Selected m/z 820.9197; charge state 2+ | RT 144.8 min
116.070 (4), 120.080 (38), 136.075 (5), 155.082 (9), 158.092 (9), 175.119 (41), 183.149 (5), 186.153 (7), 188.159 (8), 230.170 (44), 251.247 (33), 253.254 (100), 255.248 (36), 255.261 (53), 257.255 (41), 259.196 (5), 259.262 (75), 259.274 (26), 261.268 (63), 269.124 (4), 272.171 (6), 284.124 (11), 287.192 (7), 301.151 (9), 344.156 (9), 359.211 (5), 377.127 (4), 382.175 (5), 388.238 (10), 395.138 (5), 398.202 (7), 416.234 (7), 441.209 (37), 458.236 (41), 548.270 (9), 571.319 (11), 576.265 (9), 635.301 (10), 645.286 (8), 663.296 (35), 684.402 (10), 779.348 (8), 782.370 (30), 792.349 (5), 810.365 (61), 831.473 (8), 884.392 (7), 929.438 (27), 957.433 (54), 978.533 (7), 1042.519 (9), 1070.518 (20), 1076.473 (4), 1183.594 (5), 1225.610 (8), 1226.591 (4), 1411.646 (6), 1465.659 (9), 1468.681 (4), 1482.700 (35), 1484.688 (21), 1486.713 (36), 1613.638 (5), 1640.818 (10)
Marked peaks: 175.119 y1 +R; 458.236 y4 +PGE; 571.319 y5 +L; 684.402 y6 +L; 831.473 y7 +F; 978.533 y8 +F; 1225.610 y10 +C(+57.02)S; 287.192 b1 +(+229.16)-G; 416.234 b2 +E; 576.265 b3 +C(+57.02); 663.296 b4 +S; 810.365 b5 +F; 957.433 b6 +F; 1070.518 b7 +L; 1183.594 b8 +L; 158.092 y1-NH3; 344.156 y3-NH3; 441.209 y4-NH3; 645.286 b4-H2O; 792.349 b5-H2O; 259.196 a1; 388.238 a2; 548.270 a3; 635.301 a4; 782.370 a5; 929.438 a6; 1042.519 a7; 284.124 int. PGE; 377.127 int. C(+57.02)SF-H2O; 382.175 int. SFF; 395.138 int. C(+57.02)SF; 120.080 imm(F); 230.170 cleaved tag
Peptide matches:
* (+229.16)-GEC(+57.02)SFFLLPGER: 99%
Mods: a TMT 6/10/11-plex tag on the N-terminus and carbamidomethylation on C3 | Chemical formula: C71[13C]4H114N17[15N]O21S | Monoisotopic mass: 1639.8231 Da | Precursor mass error: +1.1 ppm | Explained intensity: 48% | Backbone bonds with an ion: 9 of 11 | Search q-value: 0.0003

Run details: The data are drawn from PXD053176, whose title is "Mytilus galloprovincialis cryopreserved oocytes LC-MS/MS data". This sample is of Mytilus galloprovincialis origin. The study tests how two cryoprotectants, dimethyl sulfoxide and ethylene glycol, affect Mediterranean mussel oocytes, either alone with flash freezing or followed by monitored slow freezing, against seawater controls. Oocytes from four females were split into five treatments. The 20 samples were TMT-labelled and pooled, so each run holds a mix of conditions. Experimental condition: material: oocytes; multiplexed conditions: seawater control, DMSO 1.5 M, ethylene glycol 1.5 M, each cryoprotectant with flash freezing or monitored slow freezing; fraction: 4. Protein cleavage by trypsin. The spectra were recorded on LTQ Orbitrap Elite.